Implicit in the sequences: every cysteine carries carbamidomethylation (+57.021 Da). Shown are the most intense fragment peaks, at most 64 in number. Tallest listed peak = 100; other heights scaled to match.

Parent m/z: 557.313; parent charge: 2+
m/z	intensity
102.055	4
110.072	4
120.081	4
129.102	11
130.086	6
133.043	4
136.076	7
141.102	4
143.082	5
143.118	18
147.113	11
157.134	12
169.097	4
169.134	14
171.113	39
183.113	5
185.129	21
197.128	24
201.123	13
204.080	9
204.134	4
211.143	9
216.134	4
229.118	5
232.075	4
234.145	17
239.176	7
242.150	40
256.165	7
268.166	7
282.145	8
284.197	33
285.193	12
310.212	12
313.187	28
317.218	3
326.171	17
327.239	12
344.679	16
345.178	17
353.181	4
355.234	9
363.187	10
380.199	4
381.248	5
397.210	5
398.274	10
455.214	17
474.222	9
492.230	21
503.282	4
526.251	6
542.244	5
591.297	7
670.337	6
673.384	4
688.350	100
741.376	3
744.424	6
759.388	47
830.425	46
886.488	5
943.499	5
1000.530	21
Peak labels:
147.113,y1
234.145,y2
363.187,y3
492.230,y4
591.297,y5
688.350,y6
344.679,y6(2+)
759.388,y7
380.199,y7(2+)
830.425,y8
1000.530,y10
171.113,b2
284.197,b3
355.234,b4
129.102,y1-18
130.086,y1-17
216.134,y2-18
345.178,y3-18
474.222,y4-18
670.337,y6-18
741.376,y7-18
143.118,a2
327.239,a4
141.102,int(AP-28)
143.082,int(AA)
157.134,int(LA-28)
169.097,int(AP)
169.134,int(PV-28)
185.129,int(LA)
197.128,int(PV)
201.123,int(VE-28)
229.118,int(VE)
242.150,int(GLA)
256.165,int(LAA)
268.166,int(APV)
313.187,int(GLAA)
326.171,int(PVE)
397.210,int(APVE)
455.214,int(PVEE)
542.244,int(PVEES)
102.055,imm E
Proposed peptide: LGLAAPVEESK (0.99)
Modifications: none
Calculated mass: 1112.6077 Da
Intensity explained: 83%
Backbone bonds with an ion: 10 of 10
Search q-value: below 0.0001
Species: Chlamydomonas reinhardtii
Neutral mass: 1112.611 Da
Residues whose order the peaks leave open: none

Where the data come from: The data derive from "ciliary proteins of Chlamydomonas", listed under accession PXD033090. The sample was obtained from Chlamydomonas reinhardtii. Conditions of this sample: strain: 21gr (CC-1690, mt+); genotype: wild type; material: cilia. The proteins were cleaved with trypsin. Spectra from Q Exactive HF, fragmentation method HCD.